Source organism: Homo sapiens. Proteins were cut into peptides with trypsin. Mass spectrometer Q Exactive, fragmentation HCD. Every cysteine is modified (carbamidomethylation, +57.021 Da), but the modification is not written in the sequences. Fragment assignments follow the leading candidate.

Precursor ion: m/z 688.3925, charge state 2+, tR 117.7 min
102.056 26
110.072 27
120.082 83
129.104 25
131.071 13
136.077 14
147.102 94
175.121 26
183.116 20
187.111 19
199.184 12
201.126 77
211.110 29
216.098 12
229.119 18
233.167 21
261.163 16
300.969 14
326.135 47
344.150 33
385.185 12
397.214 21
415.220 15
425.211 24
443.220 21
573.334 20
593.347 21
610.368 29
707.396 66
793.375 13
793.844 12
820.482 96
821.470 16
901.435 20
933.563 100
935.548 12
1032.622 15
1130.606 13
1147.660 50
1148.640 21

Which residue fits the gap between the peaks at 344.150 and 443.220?
With a residue mass of 99.068, valine (V) matches the gap of 99.070.

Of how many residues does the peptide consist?
The peptide is 12 residues long.

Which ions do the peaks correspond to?
a1+ (102.056) | Imm-F (120.082) | y1+ (175.121) | a2+ (201.126) | b2-H2O+ (211.110) | b2+ (229.119) | b3-H2O+ (326.135) | b3+ (344.150) | b4-H2O+ (425.211) | b4+ (443.220) | y5+ (593.347) | y6+ (707.396) | y7+ (820.482) | y8+ (933.563) | y9+ (1032.622) | y10+ (1147.660)

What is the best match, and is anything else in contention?
EVDVLINFASLR
Match probability: 0.99
Lower-ranked matches: none

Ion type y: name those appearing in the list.
y1, y5, y6, y7, y8, y9 and y10.